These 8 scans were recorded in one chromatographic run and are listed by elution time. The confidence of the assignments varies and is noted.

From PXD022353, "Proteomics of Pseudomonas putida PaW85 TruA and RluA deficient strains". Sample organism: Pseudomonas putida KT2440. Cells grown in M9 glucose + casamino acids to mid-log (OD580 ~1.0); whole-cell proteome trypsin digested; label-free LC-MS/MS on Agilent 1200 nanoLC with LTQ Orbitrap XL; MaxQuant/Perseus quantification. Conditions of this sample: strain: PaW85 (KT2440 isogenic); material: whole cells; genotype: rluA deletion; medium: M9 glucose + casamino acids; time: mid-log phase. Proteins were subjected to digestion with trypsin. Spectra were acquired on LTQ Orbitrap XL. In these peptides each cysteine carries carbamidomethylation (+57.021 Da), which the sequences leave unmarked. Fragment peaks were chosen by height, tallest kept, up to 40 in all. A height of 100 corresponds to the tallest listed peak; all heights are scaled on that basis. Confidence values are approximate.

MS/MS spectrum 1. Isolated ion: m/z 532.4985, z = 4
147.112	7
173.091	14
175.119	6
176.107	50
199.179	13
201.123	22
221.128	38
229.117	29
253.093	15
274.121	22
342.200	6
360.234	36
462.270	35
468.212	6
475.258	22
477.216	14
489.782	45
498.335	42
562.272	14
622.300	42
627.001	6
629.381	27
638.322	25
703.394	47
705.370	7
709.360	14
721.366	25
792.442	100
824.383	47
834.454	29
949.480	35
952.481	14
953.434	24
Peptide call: IIDHMFMDGLEDAYDKGR selected as M+1
Confidence: high
Could also be: -
Elemental formula: C92H140N24O30S2; Intensity explained: 26%; Source protein: Acetyl-CoA acetyltransferase (PP_2215, Q88KS4)
Peak labels:
175.119  y1
199.179  a2
342.200  b3
360.234  y3
468.212  y8-H2O++
475.258  y4
477.216  y8++
562.272  y10++
638.322  y5
709.360  y6
824.383  y7
953.434  y8

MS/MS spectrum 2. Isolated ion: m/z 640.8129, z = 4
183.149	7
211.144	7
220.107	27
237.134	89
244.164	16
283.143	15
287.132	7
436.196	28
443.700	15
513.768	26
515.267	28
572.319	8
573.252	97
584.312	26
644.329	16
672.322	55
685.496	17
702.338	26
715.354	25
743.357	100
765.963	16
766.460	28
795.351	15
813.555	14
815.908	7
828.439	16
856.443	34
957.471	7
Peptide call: VHGMSMKDVGIFDGDLLAVHTCR selected as M+2
Confidence: fairly high
Could also be: -
Elemental formula: C109H176N32O33S3; Intensity explained: 60%; Source protein: LexA repressor 1 (lexA1, P0A153)
Peak labels:
237.134  b2
287.132  y4++
436.196  y3
443.700  b8++
573.252  y4
672.322  y5
702.338  y12++
743.357  y6
795.351  b15++
856.443  y7

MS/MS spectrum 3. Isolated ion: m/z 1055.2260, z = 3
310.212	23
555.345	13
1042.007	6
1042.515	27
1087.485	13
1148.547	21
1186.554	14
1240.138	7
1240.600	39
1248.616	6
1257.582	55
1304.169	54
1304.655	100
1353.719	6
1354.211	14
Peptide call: YFRSEFEAGVAPESAATLRPDLAKPIVVGA selected as M+2
Confidence: low
Could also be: -
Peak labels:
310.212  internal PIV
555.345  y6
1042.007  b19++
1042.515  b19++ 13C
1087.485  b9
1186.554  b10
1240.138  b23++
1257.582  b11
1304.169  b24++

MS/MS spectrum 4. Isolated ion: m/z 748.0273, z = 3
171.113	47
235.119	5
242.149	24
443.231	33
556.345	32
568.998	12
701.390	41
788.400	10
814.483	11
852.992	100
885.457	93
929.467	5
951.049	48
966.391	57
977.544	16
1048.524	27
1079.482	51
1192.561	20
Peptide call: DREMSAFELIYPGYGIGGHK selected as M+2
Confidence: fairly high
Could also be: -
Elemental formula: C101H150N26O30S; Intensity explained: 54%; Source protein: Ribonuclease HII (rnhB, Q88MG6)
Peak labels:
171.113  internal GI
443.231  y9++
788.400  y8
885.457  y9
966.391  b8
1048.524  y10
1079.482  b9
1192.561  b10

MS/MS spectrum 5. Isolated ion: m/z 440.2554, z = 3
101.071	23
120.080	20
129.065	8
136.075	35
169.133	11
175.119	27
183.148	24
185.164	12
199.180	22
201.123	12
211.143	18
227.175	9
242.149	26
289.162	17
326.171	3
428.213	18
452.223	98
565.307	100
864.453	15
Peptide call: GALIVDAIIYNR selected as M+1
Confidence: high
Could also be: -
Elemental formula: C60H100N16O17; Intensity explained: 76%; Source protein: Zinc finger/thioredoxin putative domain-containing protein (PP_4819, Q88DK6)
Peak labels:
101.071  a2
129.065  b2
136.075  immonium Y
175.119  y1
199.180  internal LI-CO
227.175  internal LI
242.149  b3
289.162  y2
452.223  y3
565.307  y4
864.453  y7

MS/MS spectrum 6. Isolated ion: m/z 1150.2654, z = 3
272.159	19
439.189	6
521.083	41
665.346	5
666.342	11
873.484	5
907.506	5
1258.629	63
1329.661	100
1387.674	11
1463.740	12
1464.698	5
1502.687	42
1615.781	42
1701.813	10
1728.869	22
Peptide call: TAVIKDGELHVQAGGGIVADSVPALEWEETINK selected as M+2
Confidence: low
Could also be: -
Peak labels:
272.159  b3
665.346  y11++
873.484  b18++
1329.661  y11
1701.813  y15

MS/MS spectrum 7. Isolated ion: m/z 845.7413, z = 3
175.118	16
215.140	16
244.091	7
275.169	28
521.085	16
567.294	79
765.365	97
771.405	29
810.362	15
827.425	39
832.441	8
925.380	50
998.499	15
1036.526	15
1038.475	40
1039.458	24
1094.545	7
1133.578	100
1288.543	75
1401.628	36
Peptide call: YETMDRLSYELPGFEVTDAGLK selected as M+1
Confidence: low
Could also be: -
Peak labels:
244.091  internal DAG
567.294  y11++
832.441  y8
1036.526  y10
1133.578  y11
1288.543  b10
1401.628  b11

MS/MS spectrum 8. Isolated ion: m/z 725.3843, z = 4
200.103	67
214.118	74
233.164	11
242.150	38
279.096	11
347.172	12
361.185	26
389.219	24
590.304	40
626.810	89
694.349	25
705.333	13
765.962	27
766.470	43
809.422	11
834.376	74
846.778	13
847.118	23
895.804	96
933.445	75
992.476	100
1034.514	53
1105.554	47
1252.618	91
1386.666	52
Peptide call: NVFLQLNADKIAGKPENIVEN(+0.98)MINGR
Confidence: low
Could also be: NVFLQLNADKIAGKPENIVENMIN(+0.98)GR - low
These differ only in where the modification sits.
Source protein: Elongation factor Ts (tsf, Q88MH9)
Peak labels (best match):
214.118  b2
242.150  internal LQ
361.185  b3
389.219  internal FLQ
590.304  y5
705.333  y6
834.376  y7
846.778  y23+++
847.118  y23+++ 13C
895.804  y24+++
933.445  y8
1386.666  y12